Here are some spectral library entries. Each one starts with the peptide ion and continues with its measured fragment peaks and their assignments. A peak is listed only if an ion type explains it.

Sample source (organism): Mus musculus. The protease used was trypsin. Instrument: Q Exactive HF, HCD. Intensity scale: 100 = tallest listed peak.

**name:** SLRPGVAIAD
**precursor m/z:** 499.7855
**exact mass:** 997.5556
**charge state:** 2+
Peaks
134.045 Th / 33 "y(1)", 173.128 Th / 17 "a(2)", 183.113 Th / 11 "b(2)-H2O", 187.071 Th / 6 "y(2)-H2O", 201.123 Th / 16 "b(2)",
205.081 Th / 40 "y(2)", 341.209 Th / 7 "b(7) 2+", 357.222 Th / 13 "b(3)", 397.749 Th / 7 "b(8) 2+", 582.373 Th / 6 "a(6)",
610.367 Th / 19 "b(6)", 653.408 Th / 24 "a(7)", 681.404 Th / 100 "b(7)", 766.491 Th / 52 "a(8)", 794.486 Th / 46 "b(8)"
How sure: near certain

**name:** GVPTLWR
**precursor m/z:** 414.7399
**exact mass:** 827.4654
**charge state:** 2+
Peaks
129.102 Th / 78 "a(2)", 157.097 Th / 10 "b(2)", 158.092 Th / 4 "y(1)-NH3", 159.091 Th / 18 "Imm-W", 171.113 Th / 34 "internal PT-CO",
175.119 Th / 34 "y(1)", 181.097 Th / 13 "internal PT-H2O", 197.129 Th / 7 "internal VP", 199.107 Th / 19 "internal PT", 294.181 Th / 6 "internal PTL-H2O",
300.169 Th / 4 "internal LW", 312.191 Th / 6 "internal PTL", 336.695 Th / 57 "y(5) 2+", 344.171 Th / 12 "y(2)-NH3", 361.197 Th / 20 "y(2)",
474.282 Th / 57 "y(3)", 575.330 Th / 100 "y(4)", 672.382 Th / 61 "y(5)"
How sure: near certain

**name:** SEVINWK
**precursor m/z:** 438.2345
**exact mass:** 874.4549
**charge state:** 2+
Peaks
129.102 Th / 74 "y(1)-H2O", 130.086 Th / 27 "y(1)-NH3", 147.113 Th / 36 "y(1)", 159.091 Th / 19 "Imm-W", 189.087 Th / 100 "a(2)",
199.071 Th / 14 "b(2)-H2O", 217.082 Th / 73 "b(2)", 327.203 Th / 27 "internal VIN", 333.192 Th / 36 "y(2)", 430.207 Th / 15 "y(3)-NH3",
447.234 Th / 37 "y(3)", 513.282 Th / 5 "internal VINW", 560.320 Th / 28 "y(4)", 659.386 Th / 32 "y(5)"
How sure: very likely

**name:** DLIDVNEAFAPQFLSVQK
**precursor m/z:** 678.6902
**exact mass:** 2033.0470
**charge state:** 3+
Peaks
120.081 Th / 100 "Imm-F", 129.102 Th / 16 "y(1)-H2O", 130.086 Th / 7 "y(1)-NH3", 147.113 Th / 11 "y(1)", 201.123 Th / 74 "a(2)",
229.118 Th / 35 "b(2)", 257.160 Th / 5 "y(2)-H2O", 258.145 Th / 10 "y(2)-NH3", 275.170 Th / 7 "y(2)", 297.119 Th / 5 "internal NEA-H2O",
315.129 Th / 12 "internal NEA", 315.165 Th / 4 "internal SVQ", 329.145 Th / 3 "internal DVN", 342.204 Th / 7 "b(3)", 343.162 Th / 5 "internal VNE",
373.187 Th / 12 "internal PQF", 374.240 Th / 5 "y(3)", 457.231 Th / 7 "b(4)", 461.273 Th / 15 "y(4)", 465.257 Th / 4 "y(8)-NH3 2+",
473.771 Th / 17 "y(8) 2+", 486.274 Th / 6 "internal PQFL", 573.300 Th / 4 "internal PQFLS", 574.358 Th / 9 "y(5)", 721.424 Th / 15 "y(6)",
799.390 Th / 5 "b(7)", 832.452 Th / 5 "y(7)-NH3", 849.481 Th / 5 "y(7)", 946.534 Th / 30 "y(8)", 1017.585 Th / 6 "y(9)"
How sure: near certain

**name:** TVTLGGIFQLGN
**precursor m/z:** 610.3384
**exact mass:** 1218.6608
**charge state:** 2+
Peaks
120.081 Th / 98 "Imm-F", 133.061 Th / 92 "y(1)", 173.056 Th / 71 "y(2)-NH3", 173.129 Th / 100 "a(2)", 183.113 Th / 7 "b(2)-H2O",
190.082 Th / 56 "y(2)", 201.123 Th / 52 "b(2)", 228.134 Th / 18 "internal LGG", 284.161 Th / 34 "b(3)-H2O", 286.140 Th / 12 "y(3)-NH3",
302.171 Th / 16 "b(3)", 303.167 Th / 29 "y(3)", 329.181 Th / 9 "internal TLGG", 341.218 Th / 7 "internal LGGI", 375.202 Th / 5 "internal GGIF",
389.219 Th / 12 "internal IFQ", 397.244 Th / 7 "b(4)-H2O", 413.215 Th / 7 "y(4)-H2O", 431.226 Th / 5 "y(4)", 511.290 Th / 17 "b(6)-H2O",
529.297 Th / 5 "b(6)", 624.375 Th / 13 "b(7)-H2O", 642.384 Th / 6 "b(7)", 771.440 Th / 5 "b(8)-H2O"
How sure: near certain